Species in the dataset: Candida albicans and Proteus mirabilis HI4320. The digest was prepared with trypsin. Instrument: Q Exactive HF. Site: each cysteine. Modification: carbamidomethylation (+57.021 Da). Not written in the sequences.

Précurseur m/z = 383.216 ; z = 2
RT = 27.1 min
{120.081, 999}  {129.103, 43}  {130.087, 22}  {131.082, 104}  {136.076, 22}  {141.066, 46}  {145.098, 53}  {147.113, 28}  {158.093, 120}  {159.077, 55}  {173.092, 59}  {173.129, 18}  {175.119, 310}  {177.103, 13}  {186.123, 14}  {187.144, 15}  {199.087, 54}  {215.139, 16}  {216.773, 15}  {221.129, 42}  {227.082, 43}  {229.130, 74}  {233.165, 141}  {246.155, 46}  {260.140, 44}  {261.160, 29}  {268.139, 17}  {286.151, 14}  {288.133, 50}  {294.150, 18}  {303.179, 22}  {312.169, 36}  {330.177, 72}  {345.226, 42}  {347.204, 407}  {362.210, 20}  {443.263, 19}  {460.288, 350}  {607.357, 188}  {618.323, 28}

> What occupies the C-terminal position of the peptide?
Arginine, symbol R.

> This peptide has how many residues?
Residues: 7.

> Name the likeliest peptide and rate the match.
GTFITAR (confidence 99%)

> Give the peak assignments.
immonium F: 120.08
y3: 347.20
y4: 460.29
y1: 175.12
y5: 607.36
int(FI-CO): 233.17
y1-NH3: 158.09
a2: 131.08
y2-NH3: 229.13
y3-NH3: 330.18
int(TA): 173.09
b2: 159.08
int(TA-CO): 145.10
b3-H2O: 288.13
y2: 246.16
b2-H2O: 141.07
int(FI): 261.16
int(TFI): 362.21
y4-NH3: 443.26
int(IT): 215.14
int(IT-CO): 187.14

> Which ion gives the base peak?
The ion immonium F accounts for m/z 120.081: the immonium ion of phenylalanine.

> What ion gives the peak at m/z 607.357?
m/z 607.357 is labelled y5, which refers to the last 5 residues (FITAR), charge 1+.

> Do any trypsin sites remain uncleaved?
No.